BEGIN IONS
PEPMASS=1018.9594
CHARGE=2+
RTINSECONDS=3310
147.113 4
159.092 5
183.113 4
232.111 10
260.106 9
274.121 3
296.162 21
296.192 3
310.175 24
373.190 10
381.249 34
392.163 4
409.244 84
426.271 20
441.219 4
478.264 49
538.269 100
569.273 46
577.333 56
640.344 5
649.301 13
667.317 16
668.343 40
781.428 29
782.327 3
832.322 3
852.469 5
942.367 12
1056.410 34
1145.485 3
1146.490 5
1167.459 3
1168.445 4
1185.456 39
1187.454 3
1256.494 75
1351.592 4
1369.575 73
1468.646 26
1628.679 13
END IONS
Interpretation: [-17.0265]-QALLC[+57.0215]VLAENC[+57.0215]DEPMYK
ID confidence: almost certain, 99%
Elemental formula: C87H137N21O29S3
Calculated mass: 2035.9053 Da
Mass error: -0.5 ppm
Matched intensity: 82%
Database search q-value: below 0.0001
Source protein: 40S ribosomal protein S12 (NEZAVI_LOCUS9697, A0A9P0HEM0)
Location: 48-64
Taxon: Nezara viridula
Ion assignments:
| m/z | ion |
|---|---|
| 147.11 | y1 |
| 232.11 | int C[+57.0215]V-CO |
| 260.11 | int C[+57.0215]V |
| 274.12 | int LC[+57.0215] |
| 296.16 | b3 |
| 310.18 | y2 |
| 373.19 | int LC[+57.0215]V |
| 381.25 | a4 |
| 392.16 | int PMY |
| 409.24 | b4 |
| 441.22 | y3 |
| 538.27 | y4 |
| 569.27 | b5 |
| 649.30 | y5-H2O |
| 667.32 | y5 |
| 668.34 | b6 |
| 781.43 | b7 |
| 782.33 | y6 |
| 852.47 | b8 |
| 942.37 | y7 |
| 1056.41 | y8 |
| 1167.46 | y9-H2O |
| 1168.45 | y9-NH3 |
| 1185.46 | y9 |
| 1256.49 | y10 |
| 1369.58 | y11 |
| 1468.65 | y12 |
| 1628.68 | y13 |

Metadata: Species sampled: Nezara viridula. Sample conditions: material: salivary glands; sex and stage: mature female; extract: soluble protein extract, trypsin digest. Cleaved with trypsin. Instrument of acquisition: Q Exactive Plus.